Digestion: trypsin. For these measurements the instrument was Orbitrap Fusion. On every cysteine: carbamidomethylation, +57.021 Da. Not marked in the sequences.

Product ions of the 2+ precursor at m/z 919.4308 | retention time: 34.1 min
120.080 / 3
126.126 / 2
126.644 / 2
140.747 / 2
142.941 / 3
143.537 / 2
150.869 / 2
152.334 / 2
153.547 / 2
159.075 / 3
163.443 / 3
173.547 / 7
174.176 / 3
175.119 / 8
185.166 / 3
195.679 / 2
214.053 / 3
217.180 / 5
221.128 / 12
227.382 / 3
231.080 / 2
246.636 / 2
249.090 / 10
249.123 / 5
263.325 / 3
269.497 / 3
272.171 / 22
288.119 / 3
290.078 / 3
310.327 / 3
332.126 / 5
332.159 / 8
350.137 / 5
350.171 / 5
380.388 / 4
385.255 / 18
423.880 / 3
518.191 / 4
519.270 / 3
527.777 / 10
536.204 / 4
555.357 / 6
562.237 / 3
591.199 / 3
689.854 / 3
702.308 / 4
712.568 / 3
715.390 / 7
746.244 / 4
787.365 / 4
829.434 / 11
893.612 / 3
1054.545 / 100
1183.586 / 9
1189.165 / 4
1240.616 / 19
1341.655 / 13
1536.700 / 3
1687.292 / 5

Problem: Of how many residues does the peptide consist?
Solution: 16 residues long.

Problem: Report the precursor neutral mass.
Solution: Multiplying (m/z − 1.00728) by 2 gives a neutral mass of 1836.847 Da.

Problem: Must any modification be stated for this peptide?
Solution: Yes, specifically oxidation on M4.

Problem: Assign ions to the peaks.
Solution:
  120.08 imm(F)
  159.08 int(TG)
  175.12 y1
  221.13 a2
  231.08 int(TM(+15.99)-H2O)
  249.09 int(TM(+15.99))
  249.12 b2
  272.17 y2
  288.12 int(TGE)
  332.13 int(TM(+15.99)T-H2O)
  332.16 b3-H2O
  350.14 int(TM(+15.99)T)
  350.17 b3
  385.26 y3
  527.78 y9²⁺
  555.36 y5
  715.39 y6
  829.43 y7
  1054.55 y9
  1183.59 y10
  1240.62 y11
  1341.66 y12

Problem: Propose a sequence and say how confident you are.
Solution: TFTM(+15.99)TGEPQNCGILPR
Certainty: near certain, 99%
Other contenders: none found

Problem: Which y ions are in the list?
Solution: y1, y2, y3, y5, y6, y7, y9, y10, y11 and y12.

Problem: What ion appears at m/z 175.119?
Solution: The ion observed at m/z 175.119 is y1. It represents the last residue (R), charge 1+.